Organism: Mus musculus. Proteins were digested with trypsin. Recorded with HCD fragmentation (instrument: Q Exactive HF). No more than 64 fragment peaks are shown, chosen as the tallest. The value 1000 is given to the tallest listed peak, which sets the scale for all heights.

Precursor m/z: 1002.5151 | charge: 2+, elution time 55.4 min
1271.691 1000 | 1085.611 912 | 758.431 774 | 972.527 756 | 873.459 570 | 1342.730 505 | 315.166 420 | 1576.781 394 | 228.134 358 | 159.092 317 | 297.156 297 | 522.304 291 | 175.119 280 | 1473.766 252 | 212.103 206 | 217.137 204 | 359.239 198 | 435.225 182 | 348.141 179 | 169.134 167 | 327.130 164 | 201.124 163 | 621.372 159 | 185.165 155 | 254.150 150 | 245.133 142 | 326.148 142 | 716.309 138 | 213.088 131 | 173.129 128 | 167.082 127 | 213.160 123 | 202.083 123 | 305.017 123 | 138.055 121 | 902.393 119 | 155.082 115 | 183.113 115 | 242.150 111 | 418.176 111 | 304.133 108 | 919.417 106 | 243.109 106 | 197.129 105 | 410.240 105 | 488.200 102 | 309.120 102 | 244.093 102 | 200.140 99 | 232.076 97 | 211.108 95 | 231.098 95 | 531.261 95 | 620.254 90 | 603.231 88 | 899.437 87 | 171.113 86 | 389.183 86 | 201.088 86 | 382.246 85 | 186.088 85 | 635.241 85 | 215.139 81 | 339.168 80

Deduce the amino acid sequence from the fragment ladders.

Neutral precursor mass: 2003.016 Da, from m/z 1002.5151 at charge 2+.

y ions, from the C-terminus, starting at water plus a proton (19.018):
y1 175.119: +156.101 = R
y3 359.239: +184.120 = a gap that fits A + L/I (order open)
y4 522.304: +163.065 = Y
y5 621.372: +99.068 = V
y6 758.431: +137.059 = H
y7 873.459: +115.028 = D
y8 972.527: +99.068 = V
y9 1085.611: +113.084 = L/I
y10 1271.691: +186.080 = W
y11 1342.730: +71.039 = A
y12 1473.766: +131.036 = M
y13 1576.781: +103.015 = C
Interval from the last y ion to the full peptide (MH+): 427.24 = residues left unassigned

b-ion series, N-terminus onward, starting at 1.007 (a proton):
b2 228.134: +227.127 = a gap that fits A + R, or L/I + N, or Q + V (order open)
b3 315.166: +87.032 = S
b5 531.261: +216.095 = a gap that fits C + L/I (order open)
b? 919.417: +388.156 = residues left unassigned

Given the precursor mass, the b ion at 315.166 and the y ion at 1576.781 break bonds that are 113.08 apart: L/I

Result: <gap 227.127>SLCMAWLVDHVY<gap 184.120>R, incomplete where a mass is shown. L is written for L/I.

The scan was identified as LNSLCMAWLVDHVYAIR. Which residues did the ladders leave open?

Gap 227.127 -> LN (227.127)
Gap 184.120 -> AI (184.121)
Peptide mass: 2003.012 Da (calculated).

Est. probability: 99%
Assignments:
175.119 → y1
359.239 → y3
522.304 → y4
621.372 → y5
758.431 → y6
873.459 → y7
972.527 → y8
1085.611 → y9
1271.691 → y10
1342.730 → y11
1473.766 → y12
1576.781 → y13
228.134 → b2
315.166 → b3
531.261 → b5
919.417 → b8
211.108 → b2-NH3
297.156 → b3-H2O
410.240 → b4-H2O
716.309 → b7-NH3
902.393 → b8-NH3
200.140 → a2
173.129 → int(SL-CO)
183.113 → int(SL-H2O)
185.165 → int(LV-CO)
201.124 → int(SL)
202.083 → int(NS)
213.160 → int(LV)
304.133 → int(SLC)
348.141 → int(LCM)
418.176 → int(NSLC)
159.092 → W immonium